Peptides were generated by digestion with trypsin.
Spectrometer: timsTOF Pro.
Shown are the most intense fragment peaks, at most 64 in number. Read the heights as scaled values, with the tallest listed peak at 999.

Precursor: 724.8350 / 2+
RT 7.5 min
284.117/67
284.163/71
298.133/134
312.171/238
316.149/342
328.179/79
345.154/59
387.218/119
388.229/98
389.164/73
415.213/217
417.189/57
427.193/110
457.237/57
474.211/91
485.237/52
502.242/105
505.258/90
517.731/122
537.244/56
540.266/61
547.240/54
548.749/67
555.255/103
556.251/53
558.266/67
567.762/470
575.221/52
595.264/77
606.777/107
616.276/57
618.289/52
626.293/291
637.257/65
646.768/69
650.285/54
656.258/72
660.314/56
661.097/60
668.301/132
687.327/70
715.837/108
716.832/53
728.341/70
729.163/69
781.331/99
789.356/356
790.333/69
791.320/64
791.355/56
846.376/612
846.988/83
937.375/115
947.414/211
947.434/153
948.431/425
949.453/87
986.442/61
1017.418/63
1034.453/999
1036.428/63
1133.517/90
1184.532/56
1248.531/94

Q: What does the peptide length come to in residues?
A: It has 13 residues.

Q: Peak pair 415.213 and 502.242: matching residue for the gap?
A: Delta = 87.029; match: serine (S) (residue mass 87.032).

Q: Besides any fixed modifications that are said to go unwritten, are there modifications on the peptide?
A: No modification to report.

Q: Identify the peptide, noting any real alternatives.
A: LSDVSTGYAQDHR
Confidence: almost certain

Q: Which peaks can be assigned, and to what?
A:
m/z 1034.45: y9
m/z 846.38: y7
m/z 789.36: y6
m/z 316.15: b3
m/z 626.29: y5
m/z 312.17: y2
m/z 415.21: b4
m/z 947.43: y8
m/z 298.13: b3-H2O
m/z 668.30: y12++
m/z 517.73: y9++
m/z 387.22: a4
m/z 427.19: y3
m/z 715.84: precursor-H2O++
m/z 502.24: b5
m/z 555.26: y4
m/z 1248.53: y11
m/z 474.21: y8++
m/z 1133.52: y10
m/z 389.16: int. SDVS
m/z 558.27: y10-H2O++
m/z 1017.42: y9-NH3
m/z 616.28: y11-NH3++
m/z 537.24: y4-H2O
m/z 660.31: b7

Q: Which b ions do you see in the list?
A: b3, b4, b5 and b7.

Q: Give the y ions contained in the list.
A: y2, y3, y4, y5, y6, y7, y8, y9, y10, y11 and y12.

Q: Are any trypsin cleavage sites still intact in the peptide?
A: There are none.

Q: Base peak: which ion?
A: Identity of m/z 1034.453: y9 - the last 9 residues (STGYAQDHR), charge 1+.